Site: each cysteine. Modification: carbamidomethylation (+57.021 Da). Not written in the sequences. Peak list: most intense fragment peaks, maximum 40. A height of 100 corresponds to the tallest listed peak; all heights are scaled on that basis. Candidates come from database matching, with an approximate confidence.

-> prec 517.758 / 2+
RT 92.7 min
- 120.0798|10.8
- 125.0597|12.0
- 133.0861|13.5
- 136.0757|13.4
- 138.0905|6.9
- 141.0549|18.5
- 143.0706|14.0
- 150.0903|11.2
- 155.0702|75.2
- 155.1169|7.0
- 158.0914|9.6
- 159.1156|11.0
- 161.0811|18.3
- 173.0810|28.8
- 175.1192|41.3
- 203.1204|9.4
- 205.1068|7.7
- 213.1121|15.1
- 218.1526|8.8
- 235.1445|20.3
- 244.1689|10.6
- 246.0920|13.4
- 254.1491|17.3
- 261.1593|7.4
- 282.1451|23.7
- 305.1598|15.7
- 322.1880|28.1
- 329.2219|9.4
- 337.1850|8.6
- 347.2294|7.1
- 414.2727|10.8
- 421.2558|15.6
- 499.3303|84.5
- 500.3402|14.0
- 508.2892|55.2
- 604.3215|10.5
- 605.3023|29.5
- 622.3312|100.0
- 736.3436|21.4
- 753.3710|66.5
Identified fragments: 120.0798 (immonium F), 158.0914 (y1-NH3), 175.1192 (y1), 246.0920 (internal MN), 254.1491 (a3), 282.1451 (b3), 305.1598 (y2-NH3), 322.1880 (y2), 421.2558 (y3), 508.2892 (y4), 604.3215 (y5-H2O), 605.3023 (y5-NH3), 622.3312 (y5), 736.3436 (y6-NH3), 753.3710 (y6)
Sequence: (pyro)-QAVMNSVFR [0.99]
Mods: cyclisation to pyroglutamate on the N-terminus
Intensity explained: 51%
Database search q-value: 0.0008
Protein: RNA-binding protein 7 (Rbm7, Q9CQT2)
Location: 144-152

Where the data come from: The material is from Mus musculus. The study asks which neuronal proteins are proteolytically processed during glutamate-induced excitotoxicity, using N-terminomics (TAILS) on cultured mouse cortical neurons. Untreated neurons and neurons treated with 100 µM glutamate, with or without 20 µM calpeptin, for 30 or 240 min were differentially dimethyl-labelled and combined 1:1, in three biological replicates. These runs appear to be fractions of a calpeptin plus glutamate, 240 min, replicate 3 mix. Sample conditions: strain: C57BL/6; material: primary cortical neurons (embryonic, 7 days in vitro); medium: neurobasal medium with B27; extract: N-terminal peptide enrichment (TAILS); fraction: fraction 1. The proteins were cleaved with trypsin. Fragment spectra were generated by HCD and measured on LTQ Orbitrap.